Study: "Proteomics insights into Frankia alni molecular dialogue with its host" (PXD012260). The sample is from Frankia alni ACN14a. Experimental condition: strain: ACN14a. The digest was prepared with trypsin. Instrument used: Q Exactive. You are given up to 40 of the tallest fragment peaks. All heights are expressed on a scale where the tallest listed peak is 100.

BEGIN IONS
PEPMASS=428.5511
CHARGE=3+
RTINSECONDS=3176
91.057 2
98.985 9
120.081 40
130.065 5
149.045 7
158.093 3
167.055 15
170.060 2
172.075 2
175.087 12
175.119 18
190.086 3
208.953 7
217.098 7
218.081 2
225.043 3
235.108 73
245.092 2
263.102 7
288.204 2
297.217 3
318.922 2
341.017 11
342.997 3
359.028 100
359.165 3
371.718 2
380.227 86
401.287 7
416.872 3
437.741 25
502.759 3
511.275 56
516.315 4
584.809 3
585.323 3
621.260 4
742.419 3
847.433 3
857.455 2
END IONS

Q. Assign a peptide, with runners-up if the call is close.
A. DFFDSRDLLR
Confidence: 0.99

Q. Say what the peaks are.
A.
120.081 imm(F)
158.093 y1-NH3
175.119 y1
235.108 a2
245.092 b2-H2O
263.102 b2
288.204 y2
359.165 int. DSR
371.718 y6-NH3^2
380.227 y6^2
401.287 y3
437.741 y7^2
502.759 y8-NH3^2
511.275 y8^2
516.315 y4
584.809 y9^2
742.419 y6-NH3
857.455 y7-NH3

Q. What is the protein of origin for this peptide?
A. Phosphoserine phosphatase (serB, Q0RS21), residues 44 to 53.

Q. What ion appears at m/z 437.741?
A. The annotation at m/z 437.741 is y7^2, which stands for the last 7 residues (DSRDLLR), charge 2+.

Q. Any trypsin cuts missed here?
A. 1, on the C-terminal side of R6.